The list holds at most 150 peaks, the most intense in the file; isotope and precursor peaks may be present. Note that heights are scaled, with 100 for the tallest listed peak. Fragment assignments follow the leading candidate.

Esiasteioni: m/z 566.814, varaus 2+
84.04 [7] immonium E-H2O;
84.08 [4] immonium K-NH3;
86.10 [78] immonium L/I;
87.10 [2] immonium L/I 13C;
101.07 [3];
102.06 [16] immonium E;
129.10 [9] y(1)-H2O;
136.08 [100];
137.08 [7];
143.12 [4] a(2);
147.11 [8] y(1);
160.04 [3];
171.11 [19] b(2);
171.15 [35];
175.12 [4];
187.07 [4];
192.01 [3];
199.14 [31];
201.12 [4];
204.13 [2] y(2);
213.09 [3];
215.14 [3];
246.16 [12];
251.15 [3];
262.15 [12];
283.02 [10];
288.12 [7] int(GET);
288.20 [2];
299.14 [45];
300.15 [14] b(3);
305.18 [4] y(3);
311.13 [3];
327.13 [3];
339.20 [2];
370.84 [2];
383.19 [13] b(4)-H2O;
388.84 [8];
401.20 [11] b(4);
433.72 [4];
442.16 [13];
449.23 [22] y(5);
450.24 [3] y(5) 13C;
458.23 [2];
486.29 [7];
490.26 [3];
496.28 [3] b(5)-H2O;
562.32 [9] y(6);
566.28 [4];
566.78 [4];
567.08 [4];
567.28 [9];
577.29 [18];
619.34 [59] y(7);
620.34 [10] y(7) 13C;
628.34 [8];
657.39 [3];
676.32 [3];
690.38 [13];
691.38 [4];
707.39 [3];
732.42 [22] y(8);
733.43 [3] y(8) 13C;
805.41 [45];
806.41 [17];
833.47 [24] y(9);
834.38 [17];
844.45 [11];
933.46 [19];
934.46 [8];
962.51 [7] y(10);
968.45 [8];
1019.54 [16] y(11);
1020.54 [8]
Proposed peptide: LGETLGLGSTGK 99%
Formula: C48H85N13O18 | Explained intensity: 41% | From protein: Serine/threonine-protein kinase GIN4 (GIN4, Q12263) | Residues: 21-32

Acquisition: The origin of the sample is Saccharomyces cerevisiae. Conditions of this sample: strain: BY4741; material: cells; genotype: NAT3-protein A tagged; treatment: bait Nat3p (NatB); extract: IgG affinity purification of translating ribosomes (sel-TRAP). The digesting enzyme was trypsin. For these measurements the instrument was Q Exactive and fragmentation was done by HCD.